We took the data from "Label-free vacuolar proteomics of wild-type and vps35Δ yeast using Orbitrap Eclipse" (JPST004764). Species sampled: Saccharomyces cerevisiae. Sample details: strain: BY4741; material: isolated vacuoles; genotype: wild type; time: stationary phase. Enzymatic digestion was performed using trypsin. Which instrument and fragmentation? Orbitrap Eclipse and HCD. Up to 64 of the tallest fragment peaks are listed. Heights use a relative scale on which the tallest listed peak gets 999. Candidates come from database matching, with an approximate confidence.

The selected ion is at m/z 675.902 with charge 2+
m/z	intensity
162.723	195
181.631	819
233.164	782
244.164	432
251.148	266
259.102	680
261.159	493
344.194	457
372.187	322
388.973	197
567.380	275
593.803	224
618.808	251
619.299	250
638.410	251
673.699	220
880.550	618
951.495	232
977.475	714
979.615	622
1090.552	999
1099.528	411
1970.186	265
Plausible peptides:
  SGNIVEIAPLIPK (fairly high)
Modified residues: none; Formula: C62H107N15O18; Bond coverage: 5 of 12; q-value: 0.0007; Protein match: Vacuolar protein sorting-associated protein 41 (VPS41, P38959); Observed mass: 1349.789 Da
Matched peaks: 244.16 = y2, 567.38 = y5, 880.55 = y8, 979.62 = y9, 259.10 = b3, 372.19 = b4, 344.19 = a4